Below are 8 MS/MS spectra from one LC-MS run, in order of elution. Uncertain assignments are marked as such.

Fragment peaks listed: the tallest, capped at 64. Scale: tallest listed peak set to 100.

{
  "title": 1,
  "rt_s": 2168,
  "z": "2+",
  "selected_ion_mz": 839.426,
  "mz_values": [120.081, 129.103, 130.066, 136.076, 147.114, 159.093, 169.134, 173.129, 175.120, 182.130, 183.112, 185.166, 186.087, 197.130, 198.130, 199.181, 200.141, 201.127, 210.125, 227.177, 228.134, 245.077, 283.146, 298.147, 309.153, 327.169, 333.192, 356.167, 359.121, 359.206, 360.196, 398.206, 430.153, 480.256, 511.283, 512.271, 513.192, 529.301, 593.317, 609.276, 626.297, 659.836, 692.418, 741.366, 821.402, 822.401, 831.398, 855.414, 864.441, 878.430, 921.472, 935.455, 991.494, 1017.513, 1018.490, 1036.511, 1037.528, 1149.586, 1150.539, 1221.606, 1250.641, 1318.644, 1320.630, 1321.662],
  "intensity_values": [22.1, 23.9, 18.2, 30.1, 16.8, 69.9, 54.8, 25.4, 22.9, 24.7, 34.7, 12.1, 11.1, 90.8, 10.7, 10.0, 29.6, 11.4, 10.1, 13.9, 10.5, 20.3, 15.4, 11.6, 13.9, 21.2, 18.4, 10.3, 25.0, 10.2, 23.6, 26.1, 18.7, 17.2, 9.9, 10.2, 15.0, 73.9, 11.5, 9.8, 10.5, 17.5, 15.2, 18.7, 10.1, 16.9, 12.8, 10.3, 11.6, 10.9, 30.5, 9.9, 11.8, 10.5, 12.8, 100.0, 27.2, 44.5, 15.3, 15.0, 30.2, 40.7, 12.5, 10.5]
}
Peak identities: 147.114 -> y1 +K; 333.192 -> y2 +W; 822.401 -> y6; 935.455 -> y7 +L; 1036.511 -> y8 +T; 1221.606 -> y10 +GQ; 1318.644 -> y11 +P; 659.836 -> y11(2+); 741.366 -> y12(2+) +Y; 197.130 -> b2 +PV; 360.196 -> b3 +Y; 129.103 -> y1-H2O; 1018.490 -> y8-H2O; 169.134 -> a2; 136.076 -> immonium Y; 159.093 -> immonium W
Interpretation: PVYPGQTLQTEMWK [99%]
Calculated mass: 1676.8232 Da
Explained intensity: 39%
Cleavages seen: 8 of 13
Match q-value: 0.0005
Order taken from the database: P1-V2, G5-Q6, Q9-M12

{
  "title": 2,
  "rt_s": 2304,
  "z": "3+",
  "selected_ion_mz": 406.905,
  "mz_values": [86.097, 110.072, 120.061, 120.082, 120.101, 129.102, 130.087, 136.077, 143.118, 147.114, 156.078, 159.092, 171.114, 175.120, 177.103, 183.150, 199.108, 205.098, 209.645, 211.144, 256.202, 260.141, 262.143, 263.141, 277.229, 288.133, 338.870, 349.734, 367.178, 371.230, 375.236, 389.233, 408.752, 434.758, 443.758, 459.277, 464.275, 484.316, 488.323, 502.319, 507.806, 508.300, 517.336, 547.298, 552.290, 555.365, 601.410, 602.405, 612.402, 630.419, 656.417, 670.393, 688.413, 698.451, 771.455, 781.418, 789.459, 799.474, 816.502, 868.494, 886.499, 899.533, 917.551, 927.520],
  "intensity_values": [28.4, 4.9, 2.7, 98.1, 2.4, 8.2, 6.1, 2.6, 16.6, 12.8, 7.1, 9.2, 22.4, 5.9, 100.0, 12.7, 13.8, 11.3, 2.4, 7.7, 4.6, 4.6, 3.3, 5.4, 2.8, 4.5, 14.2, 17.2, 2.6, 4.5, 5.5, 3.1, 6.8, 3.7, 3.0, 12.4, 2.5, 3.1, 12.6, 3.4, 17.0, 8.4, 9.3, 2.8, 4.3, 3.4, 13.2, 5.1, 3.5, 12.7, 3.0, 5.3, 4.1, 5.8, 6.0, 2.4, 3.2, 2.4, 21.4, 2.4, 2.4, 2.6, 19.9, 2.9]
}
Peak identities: 147.114 -> y1 +K; 262.143 -> y2 +D; 517.336 -> y4 +K[Methyl]L; 630.419 -> y5 +L; 816.502 -> y6 +W; 408.752 -> y6(2+); 917.551 -> y7 +T; 459.277 -> y7(2+); 507.806 -> y8(2+) +P; 338.870 -> y8(3+); 205.098 -> b2 +GF; 129.102 -> y1-H2O; 130.087 -> y1-NH3; 799.474 -> y6-NH3; 899.533 -> y7-H2O; 177.103 -> a2; 171.114 -> internal-PT-CO; 199.108 -> internal-PT; 256.202 -> internal-LK[Methyl]; 371.230 -> internal-K[Methyl]LD; 484.316 -> internal-LK[Methyl]LD; 555.365 -> internal-WLK[Methyl]L; 86.097 -> immonium L/I; 120.082 -> immonium F; 159.092 -> immonium W
Interpretation: GFPTWLK[Methyl]LDK [75%]; else GFPTWLKLD[Methyl]K [10%]
Localization is not certain.

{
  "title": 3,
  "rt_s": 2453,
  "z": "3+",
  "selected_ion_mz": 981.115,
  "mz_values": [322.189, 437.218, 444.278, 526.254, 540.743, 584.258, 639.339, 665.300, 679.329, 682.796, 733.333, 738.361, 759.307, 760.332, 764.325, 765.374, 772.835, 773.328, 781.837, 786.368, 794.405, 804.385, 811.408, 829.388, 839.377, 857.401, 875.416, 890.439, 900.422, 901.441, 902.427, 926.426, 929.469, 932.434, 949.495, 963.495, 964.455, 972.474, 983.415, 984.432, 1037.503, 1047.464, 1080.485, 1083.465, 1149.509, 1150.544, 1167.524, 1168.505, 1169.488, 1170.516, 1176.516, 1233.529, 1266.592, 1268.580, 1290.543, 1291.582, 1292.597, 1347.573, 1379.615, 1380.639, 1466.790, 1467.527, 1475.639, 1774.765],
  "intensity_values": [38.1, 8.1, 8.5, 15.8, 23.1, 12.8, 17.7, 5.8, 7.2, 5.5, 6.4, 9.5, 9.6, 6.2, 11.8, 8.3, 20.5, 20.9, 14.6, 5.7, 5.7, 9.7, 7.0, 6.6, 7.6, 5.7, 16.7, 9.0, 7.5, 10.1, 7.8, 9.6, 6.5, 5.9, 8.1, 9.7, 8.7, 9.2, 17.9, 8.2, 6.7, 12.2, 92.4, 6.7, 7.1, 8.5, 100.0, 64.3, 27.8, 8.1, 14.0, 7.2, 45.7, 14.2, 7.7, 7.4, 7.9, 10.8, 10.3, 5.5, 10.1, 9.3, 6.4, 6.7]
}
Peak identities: 322.189 -> y2 +FR; 437.218 -> y3 +D; 839.377 -> y6 +C[Carbamidomethyl]LE; 926.426 -> y7 +S; 983.415 -> y8 +G; 1080.485 -> y9 +P; 540.743 -> y9(2+); 1167.524 -> y10 +S; 584.258 -> y10(2+); 1266.592 -> y11 +V; 733.333 -> b6; 804.385 -> b7 +A; 875.416 -> b8 +A; 932.434 -> b9 +G; 1047.464 -> b10 +D; 1176.516 -> b11 +E; 1233.529 -> b12 +G; 1290.543 -> b13 +G; 1347.573 -> b14 +G; 1475.639 -> b15 +Q; 781.837 -> b16(2+) +S; 1149.509 -> y10-H2O; 786.368 -> b7-H2O; 857.401 -> b8-H2O; 772.835 -> b16-H2O(2+); 773.328 -> b16-NH3(2+); 829.388 -> b17-H2O(2+)
Interpretation: SFLM[Oxidation]HTAAGDEGGGQSLVSPGSC[Carbamidomethyl]LEDFR [99%]
Calculated mass: 2940.3018 Da
Explained intensity: 57%
Cleavages seen: 19 of 27
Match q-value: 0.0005
Order taken from the database: S1-T6, C23-E25, F27-R28

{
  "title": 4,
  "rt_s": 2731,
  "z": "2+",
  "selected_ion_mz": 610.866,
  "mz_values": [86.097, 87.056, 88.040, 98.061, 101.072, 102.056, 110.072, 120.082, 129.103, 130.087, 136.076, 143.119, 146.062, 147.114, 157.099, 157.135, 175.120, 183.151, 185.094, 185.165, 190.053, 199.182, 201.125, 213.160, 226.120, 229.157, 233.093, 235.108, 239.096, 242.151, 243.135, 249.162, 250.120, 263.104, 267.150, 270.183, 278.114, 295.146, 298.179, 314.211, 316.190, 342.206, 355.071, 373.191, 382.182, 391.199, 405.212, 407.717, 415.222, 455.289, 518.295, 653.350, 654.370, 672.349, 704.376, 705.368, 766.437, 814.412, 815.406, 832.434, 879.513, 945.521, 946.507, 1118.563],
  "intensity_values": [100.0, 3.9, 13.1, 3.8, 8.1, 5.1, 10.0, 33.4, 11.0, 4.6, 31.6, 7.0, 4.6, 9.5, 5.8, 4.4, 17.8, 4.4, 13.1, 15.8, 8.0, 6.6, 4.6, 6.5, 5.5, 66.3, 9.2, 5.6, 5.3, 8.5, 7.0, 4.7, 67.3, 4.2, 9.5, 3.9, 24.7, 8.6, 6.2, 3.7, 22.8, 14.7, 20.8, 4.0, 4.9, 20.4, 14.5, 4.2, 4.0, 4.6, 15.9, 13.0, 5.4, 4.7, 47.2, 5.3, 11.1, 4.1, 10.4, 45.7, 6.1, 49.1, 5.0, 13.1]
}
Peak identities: none made
Interpretation: unidentified

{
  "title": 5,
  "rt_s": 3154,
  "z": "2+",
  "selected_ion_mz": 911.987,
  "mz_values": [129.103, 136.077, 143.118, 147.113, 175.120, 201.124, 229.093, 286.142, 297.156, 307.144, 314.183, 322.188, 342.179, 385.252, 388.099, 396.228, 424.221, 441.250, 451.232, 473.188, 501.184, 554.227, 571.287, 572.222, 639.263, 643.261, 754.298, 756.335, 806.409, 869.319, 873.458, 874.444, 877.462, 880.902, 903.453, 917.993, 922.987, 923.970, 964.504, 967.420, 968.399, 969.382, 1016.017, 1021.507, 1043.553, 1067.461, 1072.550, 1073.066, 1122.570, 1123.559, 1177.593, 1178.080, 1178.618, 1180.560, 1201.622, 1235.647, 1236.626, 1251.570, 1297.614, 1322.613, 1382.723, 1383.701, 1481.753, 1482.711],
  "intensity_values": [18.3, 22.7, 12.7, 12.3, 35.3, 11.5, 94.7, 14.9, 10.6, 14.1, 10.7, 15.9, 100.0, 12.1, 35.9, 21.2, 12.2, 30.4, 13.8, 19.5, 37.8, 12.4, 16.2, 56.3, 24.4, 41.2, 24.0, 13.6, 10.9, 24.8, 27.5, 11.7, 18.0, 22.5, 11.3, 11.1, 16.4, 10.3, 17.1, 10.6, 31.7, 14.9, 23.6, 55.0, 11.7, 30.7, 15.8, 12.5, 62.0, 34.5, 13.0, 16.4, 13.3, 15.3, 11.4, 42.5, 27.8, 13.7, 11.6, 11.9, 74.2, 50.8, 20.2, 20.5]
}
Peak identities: 175.120 -> y1 +R; 322.188 -> y2 +F; 451.232 -> y3 +E; 806.409 -> y6 +QNI; 877.462 -> y7 +A; 964.504 -> y8 +S; 1021.507 -> y9 +G; 1122.570 -> y10 +T; 1235.647 -> y11 +L; 1382.723 -> y12 +F; 1481.753 -> y13 +V; 229.093 -> b2 +[Carbamidomethyl]-GN; 342.179 -> b3 +L; 441.250 -> b4 +V; 424.221 -> b4-NH3; 571.287 -> b5-NH3; 314.183 -> a3; 903.453 -> prec-NH3(2+)
Interpretation: [Carbamidomethyl]-GNLVFLTGSAQNIEFR [65%]

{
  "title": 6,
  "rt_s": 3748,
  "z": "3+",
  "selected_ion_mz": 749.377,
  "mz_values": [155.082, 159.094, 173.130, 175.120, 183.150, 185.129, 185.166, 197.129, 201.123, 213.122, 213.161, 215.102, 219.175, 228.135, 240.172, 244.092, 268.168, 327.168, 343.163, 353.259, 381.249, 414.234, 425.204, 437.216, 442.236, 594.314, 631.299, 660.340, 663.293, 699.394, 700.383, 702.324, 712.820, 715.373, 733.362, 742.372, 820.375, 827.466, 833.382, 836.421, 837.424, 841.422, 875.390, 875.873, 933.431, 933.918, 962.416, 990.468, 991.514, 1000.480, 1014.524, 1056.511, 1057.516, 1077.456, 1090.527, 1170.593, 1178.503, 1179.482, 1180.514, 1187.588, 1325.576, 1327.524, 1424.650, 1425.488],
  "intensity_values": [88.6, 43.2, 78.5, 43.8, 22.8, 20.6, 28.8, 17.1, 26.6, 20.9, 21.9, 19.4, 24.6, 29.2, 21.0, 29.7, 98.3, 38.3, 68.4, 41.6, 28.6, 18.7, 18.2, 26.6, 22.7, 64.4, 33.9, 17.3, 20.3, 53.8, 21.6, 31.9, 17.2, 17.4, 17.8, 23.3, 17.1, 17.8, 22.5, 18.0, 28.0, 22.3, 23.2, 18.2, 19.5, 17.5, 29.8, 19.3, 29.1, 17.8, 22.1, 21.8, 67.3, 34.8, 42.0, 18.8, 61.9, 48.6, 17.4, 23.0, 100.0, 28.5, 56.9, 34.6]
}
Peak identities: 175.120 -> y1 +R; 437.216 -> y3 +FD; 631.299 -> y4 +H[Carbamidomethyl]; 702.324 -> y5 +A; 833.382 -> y6 +M; 962.416 -> y7 +E; 1077.456 -> y8 +D; 1178.503 -> y9 +T; 1325.576 -> y10 +F; 663.293 -> y10(2+); 1424.650 -> y11 +V; 712.820 -> y11(2+); 933.431 -> y15(2+); 155.082 -> b2 +GP; 268.168 -> b3 +L; 381.249 -> b4 +L; 343.163 -> y5-NH3(2+); 875.390 -> y14-NH3(2+); 240.172 -> a3; 353.259 -> a4; 442.236 -> internal-VQDV
Interpretation: GPLLVQDVVFTDEMAH[Carbamidomethyl]FDR [90%]
Calculated mass: 2245.0838 Da
Explained intensity: 43%
Cleavages seen: 13 of 18
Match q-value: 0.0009
Order taken from the database: G1-P2, V5-V8, F17-D18

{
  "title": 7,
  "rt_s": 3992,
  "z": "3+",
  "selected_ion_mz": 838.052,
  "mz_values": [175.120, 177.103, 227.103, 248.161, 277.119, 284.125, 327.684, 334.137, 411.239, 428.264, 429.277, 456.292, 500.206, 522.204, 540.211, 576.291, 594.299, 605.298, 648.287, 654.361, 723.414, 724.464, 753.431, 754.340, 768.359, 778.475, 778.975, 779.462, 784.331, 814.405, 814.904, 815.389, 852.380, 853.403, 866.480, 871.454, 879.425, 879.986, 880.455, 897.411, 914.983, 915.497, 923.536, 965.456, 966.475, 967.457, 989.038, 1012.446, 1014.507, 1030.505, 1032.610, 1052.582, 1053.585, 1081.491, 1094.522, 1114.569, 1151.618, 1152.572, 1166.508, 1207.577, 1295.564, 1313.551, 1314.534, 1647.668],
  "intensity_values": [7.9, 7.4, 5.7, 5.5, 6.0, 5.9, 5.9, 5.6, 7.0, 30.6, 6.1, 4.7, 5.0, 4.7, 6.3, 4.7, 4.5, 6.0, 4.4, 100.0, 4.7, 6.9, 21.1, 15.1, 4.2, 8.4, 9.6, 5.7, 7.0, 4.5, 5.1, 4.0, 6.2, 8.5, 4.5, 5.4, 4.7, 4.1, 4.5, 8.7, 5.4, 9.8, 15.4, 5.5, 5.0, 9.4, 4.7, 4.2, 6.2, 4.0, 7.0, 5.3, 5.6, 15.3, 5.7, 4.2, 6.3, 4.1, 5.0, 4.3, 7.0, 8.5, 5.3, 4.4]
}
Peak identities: 175.120 -> y1 +R; 594.299 -> y5; 754.340 -> y6 +C[Carbamidomethyl]; 853.403 -> y7 +V; 967.457 -> y8 +N; 1081.491 -> y9 +N; 540.211 -> b4; 784.331 -> b6 +PF; 897.411 -> b7 +L; 576.291 -> y5-H2O; 522.204 -> b4-H2O; 879.425 -> b7-H2O; 177.103 -> a1
Interpretation: [Carbamidomethyl]-FSTM[Oxidation]PFLFC[Carbamidomethyl]NINNVC[Carbamidomethyl]NFASR [35%]

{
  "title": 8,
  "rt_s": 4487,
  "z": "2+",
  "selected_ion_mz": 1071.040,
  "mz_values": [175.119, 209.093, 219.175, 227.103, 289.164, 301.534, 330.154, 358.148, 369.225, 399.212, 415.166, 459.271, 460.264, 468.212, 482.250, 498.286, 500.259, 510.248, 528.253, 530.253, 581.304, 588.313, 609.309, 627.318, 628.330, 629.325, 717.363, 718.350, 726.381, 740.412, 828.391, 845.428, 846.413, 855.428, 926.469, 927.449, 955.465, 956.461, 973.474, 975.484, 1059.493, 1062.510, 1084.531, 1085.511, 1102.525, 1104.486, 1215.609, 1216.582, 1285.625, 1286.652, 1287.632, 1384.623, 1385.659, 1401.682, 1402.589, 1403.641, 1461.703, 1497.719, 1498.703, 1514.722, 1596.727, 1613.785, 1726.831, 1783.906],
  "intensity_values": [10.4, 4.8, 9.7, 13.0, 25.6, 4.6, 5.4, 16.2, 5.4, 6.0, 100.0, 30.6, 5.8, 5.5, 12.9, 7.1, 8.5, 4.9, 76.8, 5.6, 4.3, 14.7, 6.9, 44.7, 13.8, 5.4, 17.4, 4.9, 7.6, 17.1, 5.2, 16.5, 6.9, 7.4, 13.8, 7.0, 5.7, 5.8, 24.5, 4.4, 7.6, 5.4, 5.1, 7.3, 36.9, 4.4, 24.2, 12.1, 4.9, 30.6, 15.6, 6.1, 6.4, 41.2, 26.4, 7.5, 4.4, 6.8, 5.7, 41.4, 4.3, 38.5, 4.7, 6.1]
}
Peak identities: 175.119 -> y1 +R; 289.164 -> y2 +N; 459.271 -> y4 +GI; 588.313 -> y5 +E; 717.363 -> y6 +E; 845.428 -> y7 +Q; 973.474 -> y8 +Q; 1102.525 -> y9 +E; 1215.609 -> y10 +L; 1286.652 -> y11 +A; 1401.682 -> y12 +D; 1514.722 -> y13 +L; 1613.785 -> y14 +V; 1783.906 -> y16 +GI; 227.103 -> b2 +[Formyl]-TP; 358.148 -> b3 +M; 415.166 -> b4 +G; 528.253 -> b5 +I; 627.318 -> b6 +V; 740.412 -> b7 +L; 855.428 -> b8 +D; 926.469 -> b9 +A; 828.391 -> y7-NH3; 955.465 -> y8-H2O; 956.461 -> y8-NH3; 1085.511 -> y9-NH3; 1384.623 -> y12-NH3; 1497.719 -> y13-NH3; 209.093 -> b2-H2O; 510.248 -> b5-H2O; 609.309 -> b6-H2O; 330.154 -> a3; 500.259 -> a5; 1062.510 -> prec-NH3(2+)
Interpretation: [Formyl]-TPMGIVLDALEQQEEGINR [90%]
Calculated mass: 2140.0470 Da
Explained intensity: 76%
Cleavages seen: 16 of 18
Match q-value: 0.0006
Order taken from the database: T1-P2, G16-I17

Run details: The sample is from Homo sapiens. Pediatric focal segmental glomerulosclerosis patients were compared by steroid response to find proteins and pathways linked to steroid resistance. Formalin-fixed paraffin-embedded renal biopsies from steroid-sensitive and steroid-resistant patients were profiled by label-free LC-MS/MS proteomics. FFPE sections deparaffinized (xylene, ethanol series), lysed/reduced/alkylated at 99°C, trypsin digested, C18 desalted; EASY-nLC 1200 C18 75 min gradient on Q Exactive HF-X, DDA, HCD. The sample: material: kidney biopsy, formalin-fixed paraffin-embedded; clinical group: focal segmental glomerulosclerosis (children). The digest was prepared with trypsin. Frag. method: HCD.